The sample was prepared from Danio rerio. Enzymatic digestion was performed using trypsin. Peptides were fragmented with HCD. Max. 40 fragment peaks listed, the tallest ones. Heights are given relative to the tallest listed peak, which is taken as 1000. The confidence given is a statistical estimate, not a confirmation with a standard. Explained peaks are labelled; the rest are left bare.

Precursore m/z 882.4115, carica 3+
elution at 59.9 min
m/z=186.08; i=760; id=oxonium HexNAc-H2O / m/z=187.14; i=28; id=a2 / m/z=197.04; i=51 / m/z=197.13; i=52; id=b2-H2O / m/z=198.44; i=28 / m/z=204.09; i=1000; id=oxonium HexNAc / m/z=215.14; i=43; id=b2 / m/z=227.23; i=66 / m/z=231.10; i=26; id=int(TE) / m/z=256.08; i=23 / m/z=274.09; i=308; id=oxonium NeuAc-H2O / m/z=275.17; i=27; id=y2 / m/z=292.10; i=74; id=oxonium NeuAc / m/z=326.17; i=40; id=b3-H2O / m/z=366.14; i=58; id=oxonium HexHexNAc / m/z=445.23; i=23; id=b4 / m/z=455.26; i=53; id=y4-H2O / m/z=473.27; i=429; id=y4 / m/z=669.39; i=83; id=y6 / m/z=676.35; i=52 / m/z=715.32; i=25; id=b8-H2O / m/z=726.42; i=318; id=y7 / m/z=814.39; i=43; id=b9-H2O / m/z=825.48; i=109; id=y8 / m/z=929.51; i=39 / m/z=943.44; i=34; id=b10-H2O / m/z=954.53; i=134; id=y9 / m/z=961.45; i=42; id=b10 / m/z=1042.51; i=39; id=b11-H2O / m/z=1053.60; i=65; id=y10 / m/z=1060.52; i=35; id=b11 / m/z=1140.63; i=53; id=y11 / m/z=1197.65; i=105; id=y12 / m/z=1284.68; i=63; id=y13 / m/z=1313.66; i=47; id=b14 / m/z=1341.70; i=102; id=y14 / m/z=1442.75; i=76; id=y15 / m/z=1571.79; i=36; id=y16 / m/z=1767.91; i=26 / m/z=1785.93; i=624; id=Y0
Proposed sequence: ITETGSGSVEVGPVPTQK with O-linked sugar of composition HexNAc2Hex1NeuAc1 (+859.307 Da) (unlocalised) (strong, 90%)
Observed mass: 2644.213 Da